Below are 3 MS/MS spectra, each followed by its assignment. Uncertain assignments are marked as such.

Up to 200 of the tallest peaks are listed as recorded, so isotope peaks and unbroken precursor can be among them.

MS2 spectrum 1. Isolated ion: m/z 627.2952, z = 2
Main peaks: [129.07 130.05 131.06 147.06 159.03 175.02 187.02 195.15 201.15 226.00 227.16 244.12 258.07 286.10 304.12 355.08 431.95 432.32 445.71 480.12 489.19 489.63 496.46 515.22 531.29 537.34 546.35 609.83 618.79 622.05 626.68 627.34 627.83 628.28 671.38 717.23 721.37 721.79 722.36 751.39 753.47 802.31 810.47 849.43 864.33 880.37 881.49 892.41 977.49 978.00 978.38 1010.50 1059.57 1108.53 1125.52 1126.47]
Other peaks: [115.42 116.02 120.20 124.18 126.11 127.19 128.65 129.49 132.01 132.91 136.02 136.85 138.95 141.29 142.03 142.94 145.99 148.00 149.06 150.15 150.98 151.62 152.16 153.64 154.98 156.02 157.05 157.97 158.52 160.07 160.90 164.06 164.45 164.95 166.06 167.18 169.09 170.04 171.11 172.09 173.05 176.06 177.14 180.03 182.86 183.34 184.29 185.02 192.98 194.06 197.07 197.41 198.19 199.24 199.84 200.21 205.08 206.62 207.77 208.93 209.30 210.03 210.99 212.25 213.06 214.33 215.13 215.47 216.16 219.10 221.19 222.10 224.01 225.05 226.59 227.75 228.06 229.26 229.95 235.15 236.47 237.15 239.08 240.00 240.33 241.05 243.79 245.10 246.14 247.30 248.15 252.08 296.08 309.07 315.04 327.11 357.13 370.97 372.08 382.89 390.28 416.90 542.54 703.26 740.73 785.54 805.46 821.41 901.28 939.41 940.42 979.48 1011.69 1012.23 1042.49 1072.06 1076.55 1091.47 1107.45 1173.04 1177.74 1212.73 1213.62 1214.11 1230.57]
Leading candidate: QGEGPM[+15.9949]TYLNK (prob. 0.75)
Peak identities:
147.06: y_1
537.34: y_4
785.54: y_6
939.41: y_8
1125.52: y_10
315.04: b_3
717.23: b_7
880.37: b_8
1107.45: b_10
129.07: y_1-18
244.12: y_2-17
1108.53: y_10-17
169.09: b_2-17
355.08: b_4-17
157.97: a_2
136.02: Imm-Y
881.49: b_8 isotope
1126.47: y_10 isotope

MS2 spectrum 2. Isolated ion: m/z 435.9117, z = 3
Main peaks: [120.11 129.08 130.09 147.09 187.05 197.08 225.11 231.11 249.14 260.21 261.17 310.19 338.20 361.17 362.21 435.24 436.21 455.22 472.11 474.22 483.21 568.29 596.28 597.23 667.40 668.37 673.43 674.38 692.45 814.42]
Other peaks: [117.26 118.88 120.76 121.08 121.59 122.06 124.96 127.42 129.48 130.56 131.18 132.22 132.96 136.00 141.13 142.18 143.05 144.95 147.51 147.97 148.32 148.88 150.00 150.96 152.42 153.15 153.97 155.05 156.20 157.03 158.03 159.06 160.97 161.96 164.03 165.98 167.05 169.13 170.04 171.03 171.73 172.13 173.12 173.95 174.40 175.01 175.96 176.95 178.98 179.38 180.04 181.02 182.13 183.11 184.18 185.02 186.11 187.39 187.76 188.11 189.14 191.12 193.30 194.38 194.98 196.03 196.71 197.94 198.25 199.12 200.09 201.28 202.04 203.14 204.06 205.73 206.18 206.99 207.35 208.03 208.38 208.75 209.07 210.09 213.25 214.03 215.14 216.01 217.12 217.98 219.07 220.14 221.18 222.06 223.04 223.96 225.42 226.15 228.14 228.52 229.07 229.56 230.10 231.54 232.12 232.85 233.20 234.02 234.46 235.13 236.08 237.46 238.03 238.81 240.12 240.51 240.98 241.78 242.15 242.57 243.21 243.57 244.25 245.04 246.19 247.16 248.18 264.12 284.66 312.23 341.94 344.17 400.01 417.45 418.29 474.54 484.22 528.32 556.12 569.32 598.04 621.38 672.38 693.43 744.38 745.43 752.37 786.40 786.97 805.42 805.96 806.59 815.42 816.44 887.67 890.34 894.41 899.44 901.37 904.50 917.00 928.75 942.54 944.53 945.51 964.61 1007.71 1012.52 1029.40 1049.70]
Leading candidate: EFSHIAFLTIK (prob. 0.98)
Theoretical neutral mass: 1304.7129 Da; Stretches of unproven order: E1-S3
Peak identities:
147.09: y_1
260.21: y_2
361.17: y_3
474.22: y_4
621.38: y_5
692.45: y_6
805.42: y_7
472.11: y_8^2
129.08: y_1-18
130.09: y_1-17
483.21: b_4-18
596.28: b_5-18
814.42: b_7-18
249.14: a_2
344.17: y_3-17 or y_9^3
120.11: Imm-F
484.22: b_4-18 isotope
597.23: b_5-18 isotope
693.43: y_6 isotope
815.42: b_7-18 isotope

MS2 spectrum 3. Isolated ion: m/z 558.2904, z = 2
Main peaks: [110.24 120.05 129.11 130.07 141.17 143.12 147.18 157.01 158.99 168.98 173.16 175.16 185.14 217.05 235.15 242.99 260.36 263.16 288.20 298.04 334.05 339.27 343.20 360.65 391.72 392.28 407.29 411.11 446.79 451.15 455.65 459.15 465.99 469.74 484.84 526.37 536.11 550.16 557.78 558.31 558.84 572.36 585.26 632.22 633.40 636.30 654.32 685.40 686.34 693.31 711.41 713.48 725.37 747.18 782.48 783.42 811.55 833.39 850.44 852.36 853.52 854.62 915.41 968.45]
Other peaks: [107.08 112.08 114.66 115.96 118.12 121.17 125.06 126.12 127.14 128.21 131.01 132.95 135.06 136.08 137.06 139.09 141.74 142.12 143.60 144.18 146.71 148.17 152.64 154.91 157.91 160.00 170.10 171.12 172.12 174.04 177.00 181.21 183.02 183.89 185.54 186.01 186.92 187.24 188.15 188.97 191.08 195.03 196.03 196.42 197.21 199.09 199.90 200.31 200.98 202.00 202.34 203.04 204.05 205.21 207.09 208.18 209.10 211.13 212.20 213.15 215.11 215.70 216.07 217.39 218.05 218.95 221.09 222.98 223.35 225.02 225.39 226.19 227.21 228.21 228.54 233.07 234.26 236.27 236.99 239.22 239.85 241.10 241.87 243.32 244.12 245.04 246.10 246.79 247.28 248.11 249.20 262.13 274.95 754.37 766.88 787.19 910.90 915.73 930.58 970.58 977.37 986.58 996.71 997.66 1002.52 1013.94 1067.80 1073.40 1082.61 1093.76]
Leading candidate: FDAPPEAVAAK (prob. 0.90)
Theoretical neutral mass: 1114.5659 Da; Stretches of unproven order: P5-A10
Peak identities:
147.18: y_1
685.40: y_7
343.20: y_7^2
782.48: y_8
391.72: y_8^2
853.52: y_9
968.45: y_10
484.84: y_10^2
263.16: b_2
129.11: y_1-18
130.07: y_1-17
235.15: a_2
783.42: y_8 isotope
854.62: y_9 isotope

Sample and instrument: Protein cleavage by trypsin. The mass spectrometer was Orbitrap Fusion. Low-resolution MS/MS; allow 0.5 m/z on fragment masses.